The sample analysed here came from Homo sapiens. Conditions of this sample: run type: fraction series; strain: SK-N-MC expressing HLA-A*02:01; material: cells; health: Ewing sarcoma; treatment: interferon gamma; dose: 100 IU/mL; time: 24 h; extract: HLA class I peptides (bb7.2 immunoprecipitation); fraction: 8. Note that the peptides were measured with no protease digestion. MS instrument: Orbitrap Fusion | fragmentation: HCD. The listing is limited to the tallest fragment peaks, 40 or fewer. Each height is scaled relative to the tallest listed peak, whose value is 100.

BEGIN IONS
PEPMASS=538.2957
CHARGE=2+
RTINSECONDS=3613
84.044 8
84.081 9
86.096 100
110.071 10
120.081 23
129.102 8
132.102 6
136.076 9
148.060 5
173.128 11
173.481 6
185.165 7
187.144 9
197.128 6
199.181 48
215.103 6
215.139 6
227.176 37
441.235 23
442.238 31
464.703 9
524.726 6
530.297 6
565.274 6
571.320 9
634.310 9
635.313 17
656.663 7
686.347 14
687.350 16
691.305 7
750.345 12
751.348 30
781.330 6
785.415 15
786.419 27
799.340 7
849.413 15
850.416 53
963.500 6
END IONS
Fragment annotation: 86.10 = immonium L/I, 199.18 = a_2, 227.18 = b_2, 635.31 = y_5, 849.41 = y_7, 785.42 = y_7-CH4SO, 686.35 = y_6-CH4SO, 750.35 = y_6, 571.32 = y_5-CH4SO, 84.04 = immonium E-H2O
Proposed peptide: LLVDEIM(ox)RA, high
PTMs: oxidation on M7
Measured neutral mass: 1074.577 Da
Residues the ladder does not order: E5-A9